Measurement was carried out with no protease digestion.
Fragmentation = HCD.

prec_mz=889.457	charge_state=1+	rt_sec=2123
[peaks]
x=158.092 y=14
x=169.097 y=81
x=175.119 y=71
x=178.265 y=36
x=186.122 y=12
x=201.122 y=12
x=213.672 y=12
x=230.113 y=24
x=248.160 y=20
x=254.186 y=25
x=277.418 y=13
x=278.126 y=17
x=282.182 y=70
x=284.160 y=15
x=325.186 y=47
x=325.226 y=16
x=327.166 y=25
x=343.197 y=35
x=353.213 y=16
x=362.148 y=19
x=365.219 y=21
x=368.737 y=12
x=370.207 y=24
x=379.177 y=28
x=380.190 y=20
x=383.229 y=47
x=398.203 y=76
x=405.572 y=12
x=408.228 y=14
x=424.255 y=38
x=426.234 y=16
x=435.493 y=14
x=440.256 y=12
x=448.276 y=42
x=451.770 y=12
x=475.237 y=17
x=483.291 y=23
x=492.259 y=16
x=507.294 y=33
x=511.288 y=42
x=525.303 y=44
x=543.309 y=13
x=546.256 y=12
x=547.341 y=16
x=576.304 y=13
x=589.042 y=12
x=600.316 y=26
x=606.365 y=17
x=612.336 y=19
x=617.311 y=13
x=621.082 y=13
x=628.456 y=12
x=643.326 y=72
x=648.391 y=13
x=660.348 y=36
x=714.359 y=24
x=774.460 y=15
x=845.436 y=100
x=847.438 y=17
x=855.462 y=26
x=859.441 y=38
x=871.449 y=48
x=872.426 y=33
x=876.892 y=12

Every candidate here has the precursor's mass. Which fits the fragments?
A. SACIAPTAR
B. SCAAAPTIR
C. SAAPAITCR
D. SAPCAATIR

Select C (SAAPAITCR).

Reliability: 99%
Assignments:
- y1, 175.119
- y2, 278.126
- y3, 379.177
- y4, 492.259
- y6, 660.348
- b3, 230.113
- b4, 327.166
- b5, 398.203
- b6, 511.288
- b7, 612.336
- y4-NH3, 475.237
- y6-NH3, 643.326
- y7-NH3, 714.359
- b5-H2O, 380.190
- a5, 370.207
- a6, 483.291
- prec-H2O, 871.449
- prec-NH3, 872.426
- internal-PAI, 282.182
- internal-PAIT, 383.229